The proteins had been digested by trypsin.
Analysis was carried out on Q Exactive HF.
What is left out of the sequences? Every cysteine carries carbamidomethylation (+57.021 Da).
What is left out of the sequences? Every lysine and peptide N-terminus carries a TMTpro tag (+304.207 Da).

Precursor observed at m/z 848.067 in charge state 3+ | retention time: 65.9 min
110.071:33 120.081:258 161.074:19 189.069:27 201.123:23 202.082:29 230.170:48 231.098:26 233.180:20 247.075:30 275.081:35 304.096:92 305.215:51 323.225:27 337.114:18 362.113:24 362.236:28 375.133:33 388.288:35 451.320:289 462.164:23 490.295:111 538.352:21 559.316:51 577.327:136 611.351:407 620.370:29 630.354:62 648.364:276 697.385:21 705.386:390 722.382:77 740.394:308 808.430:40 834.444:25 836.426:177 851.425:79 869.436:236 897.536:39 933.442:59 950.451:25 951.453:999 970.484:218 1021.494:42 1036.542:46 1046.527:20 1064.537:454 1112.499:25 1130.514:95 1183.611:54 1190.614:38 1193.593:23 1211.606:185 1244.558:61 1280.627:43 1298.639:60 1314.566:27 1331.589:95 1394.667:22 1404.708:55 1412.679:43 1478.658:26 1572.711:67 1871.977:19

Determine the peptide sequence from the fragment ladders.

Given a precursor m/z of 848.067 and a charge of 3+, the neutral mass equals 2541.179 Da.

Start at 19.018 (water plus a proton) and follow the y series from the C-terminus:
y1 451.320: +432.302 = K(+304.21)
y2 611.351: +160.031 = C(+57.02)
y3 740.394: +129.043 = E
y4 869.436: +129.042 = E
y5 970.484: +101.048 = T
y6 1130.514: +160.030 = C(+57.02)
y7 1244.558: +114.044 = N
y8 1331.589: +87.031 = S
y9 1478.658: +147.069 = F
Gap from the last y ion to MH+: 1063.53 = a gap, not read here

b-ion ladder, read starting at the N-terminus, from a single proton (1.007):
b1 362.236: +361.229 = G with the terminal +304.21
b2 490.295: +128.059 = Q
b3 577.327: +87.032 = S
b4 648.364: +71.037 = A
b5 705.386: +57.022 = G
b6 836.426: +131.040 = M
b7 951.453: +115.027 = D
b8 1064.537: +113.084 = L/I
b9 1211.606: +147.069 = F
b10 1298.639: +87.033 = S
b11 1412.679: +114.040 = N
b12 1572.711: +160.032 = C(+57.02)

The peptide comes out as GQSAGMDLFSNCTEECK, calculated mass 2541.179 Da. The ladders do not distinguish L from I.

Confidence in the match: 0.99
Assigned peaks:
951.453	b7
1064.537	b8
611.351	y2
705.386	b5
740.394	y3
451.320	y1
648.364	b4
120.081	imm F
869.436	y4
970.484	y5
1211.606	b9
836.426	b6
577.327	b3
490.295	b2
1331.589	y8
1130.514	y6
304.096	int(GMD)
851.425	y4-18
722.382	y3-18
1572.711	b12
630.354	b4-18
1244.558	y7
1298.639	b10
933.442	b7-18
1183.611	a9
305.215	intact tag
559.316	b3-18
1036.542	a8
1280.627	b10-18
1412.679	b11
808.430	a6
275.081	int(NC)
375.133	int(AGMD)
247.075	int(MD)
620.370	a4
202.082	int(SN)
362.236	b1
1314.566	y8-17
189.069	int(GM)
231.098	int(TE)
1478.658	y9
1112.499	y6-18
362.113	int(SNC)
1193.593	b9-18
1394.667	b11-18
1046.527	b8-18
161.074	int(GM-28)